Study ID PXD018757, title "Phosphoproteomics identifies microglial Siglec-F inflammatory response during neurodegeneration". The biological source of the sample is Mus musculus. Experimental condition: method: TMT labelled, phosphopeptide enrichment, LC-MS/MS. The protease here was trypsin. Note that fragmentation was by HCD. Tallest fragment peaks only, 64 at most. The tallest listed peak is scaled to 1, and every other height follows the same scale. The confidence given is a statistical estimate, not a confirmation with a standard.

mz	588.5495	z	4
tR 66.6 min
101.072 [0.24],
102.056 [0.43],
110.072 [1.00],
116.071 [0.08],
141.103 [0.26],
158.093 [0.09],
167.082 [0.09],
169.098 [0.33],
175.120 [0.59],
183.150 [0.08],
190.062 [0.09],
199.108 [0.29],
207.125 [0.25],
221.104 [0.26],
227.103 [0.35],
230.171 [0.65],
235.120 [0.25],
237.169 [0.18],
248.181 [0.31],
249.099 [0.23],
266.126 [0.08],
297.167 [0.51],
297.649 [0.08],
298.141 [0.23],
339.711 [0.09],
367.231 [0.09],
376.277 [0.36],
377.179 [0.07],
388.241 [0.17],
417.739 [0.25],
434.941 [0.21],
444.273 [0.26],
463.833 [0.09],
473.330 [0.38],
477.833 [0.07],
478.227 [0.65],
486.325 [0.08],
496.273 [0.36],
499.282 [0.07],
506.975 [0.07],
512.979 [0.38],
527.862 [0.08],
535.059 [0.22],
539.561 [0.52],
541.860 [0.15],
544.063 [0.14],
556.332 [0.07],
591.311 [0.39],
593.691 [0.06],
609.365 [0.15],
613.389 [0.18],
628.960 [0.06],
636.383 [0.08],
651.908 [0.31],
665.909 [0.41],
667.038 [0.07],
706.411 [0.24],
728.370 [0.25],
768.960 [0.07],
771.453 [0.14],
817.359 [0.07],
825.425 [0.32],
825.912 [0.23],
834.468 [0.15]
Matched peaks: 175.120 = y1, 377.179 = y3, 478.227 = y4, 591.311 = y5, 728.370 = y6, 825.425 = y7, 158.093 = y1-NH3, 249.099 = b2-H3PO4, 101.072 = Q immonium, 110.072 = H immonium, 230.171 = tag ion
Candidates, best first:
- (ac)-S(ph)HQGK(tmt)K(tmt)S(ph)IPHITSDR (confidence 0.99)
Modifications: acetylation on the N-terminus, phosphorylation on S1, a TMT 6/10/11-plex tag on K5, a TMT 6/10/11-plex tag on K6 and phosphorylation on S7
Molecular formula: C89[13C]8H163N27[15N]2O34P2
Monoisotopic mass: 2350.1602 Da
Precursor error: +3.7 ppm
Intensity explained: 30%
Cleavages seen: 6 of 14
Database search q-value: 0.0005
From protein: Dihydropyrimidinase-related protein 1 (Crmp1, P97427)
Location: 2-16
Observed mass: 2350.169 Da
Order not fixed by the main ion series: S1-I8, S13-D14